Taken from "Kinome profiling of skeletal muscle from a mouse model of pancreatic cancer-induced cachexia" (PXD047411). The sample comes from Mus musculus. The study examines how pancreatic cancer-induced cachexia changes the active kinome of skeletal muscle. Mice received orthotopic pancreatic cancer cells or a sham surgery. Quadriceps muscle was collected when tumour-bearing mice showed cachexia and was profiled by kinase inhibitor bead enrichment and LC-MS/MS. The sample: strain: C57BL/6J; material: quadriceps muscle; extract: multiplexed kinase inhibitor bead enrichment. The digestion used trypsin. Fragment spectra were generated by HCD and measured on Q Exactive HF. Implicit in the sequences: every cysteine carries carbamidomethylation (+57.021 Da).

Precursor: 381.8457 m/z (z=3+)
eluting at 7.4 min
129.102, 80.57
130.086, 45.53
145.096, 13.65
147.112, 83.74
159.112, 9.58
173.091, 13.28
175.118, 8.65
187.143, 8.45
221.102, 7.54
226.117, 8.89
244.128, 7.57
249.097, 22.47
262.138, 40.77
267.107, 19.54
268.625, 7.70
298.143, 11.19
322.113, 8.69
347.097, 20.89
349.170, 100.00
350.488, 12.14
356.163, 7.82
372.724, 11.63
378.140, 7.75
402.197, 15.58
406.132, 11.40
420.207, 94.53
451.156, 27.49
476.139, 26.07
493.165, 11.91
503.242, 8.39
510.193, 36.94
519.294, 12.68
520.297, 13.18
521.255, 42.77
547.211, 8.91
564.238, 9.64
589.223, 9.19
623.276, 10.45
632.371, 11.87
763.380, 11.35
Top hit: NEHELTASDK (prob. 99%)
Modified residues: none
Matched intensity: 72%
Bond coverage: 7 of 9
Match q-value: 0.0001
Organism: Mus musculus
Neutral mass: 1142.515 Da
Peak labels:
y1-H2O: 129.102
y1-NH3: 130.086
internal TA-CO: 145.096
y1: 147.112
internal TA: 173.091
y2-H2O: 244.128
internal EH-H2O: 249.097
y2: 262.138
internal EH: 267.107
y3: 349.170
y4-H2O: 402.197
y4: 420.207
b4-NH3: 493.165
y5-H2O: 503.242
b4: 510.193
y5: 521.255
b5: 623.276
y7: 763.380